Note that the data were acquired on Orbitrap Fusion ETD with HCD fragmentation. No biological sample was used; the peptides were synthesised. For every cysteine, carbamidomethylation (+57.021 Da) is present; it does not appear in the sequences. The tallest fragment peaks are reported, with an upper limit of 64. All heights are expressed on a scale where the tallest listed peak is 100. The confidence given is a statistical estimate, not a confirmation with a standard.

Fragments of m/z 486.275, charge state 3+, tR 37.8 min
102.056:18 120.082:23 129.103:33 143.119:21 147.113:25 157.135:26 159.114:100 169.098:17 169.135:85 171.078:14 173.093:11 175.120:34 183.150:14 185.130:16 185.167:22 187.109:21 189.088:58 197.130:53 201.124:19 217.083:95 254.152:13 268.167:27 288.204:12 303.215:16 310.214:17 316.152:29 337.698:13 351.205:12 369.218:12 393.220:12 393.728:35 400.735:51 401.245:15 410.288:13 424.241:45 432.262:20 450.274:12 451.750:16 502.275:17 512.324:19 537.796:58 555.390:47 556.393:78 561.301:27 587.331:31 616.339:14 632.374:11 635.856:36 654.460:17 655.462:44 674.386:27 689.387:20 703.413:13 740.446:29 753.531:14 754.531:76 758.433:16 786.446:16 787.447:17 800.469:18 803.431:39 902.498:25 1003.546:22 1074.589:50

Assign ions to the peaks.
175.12 y1
303.22 y2
432.26 y3
561.30 y4
674.39 y5
337.70 y5 2+
803.43 y6
902.50 y7
451.75 y7 2+
1003.55 y8
502.28 y8 2+
1074.59 y9
537.80 y9 2+
587.33 y10 2+
635.86 y11 2+
424.24 y11 3+
187.11 b2
169.10 b2-H2O
159.11 a2
268.17 PVA internal
369.22 PVAT internal
102.06 imm(E)

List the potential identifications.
{"SVPVATVELEEKR": "confident"}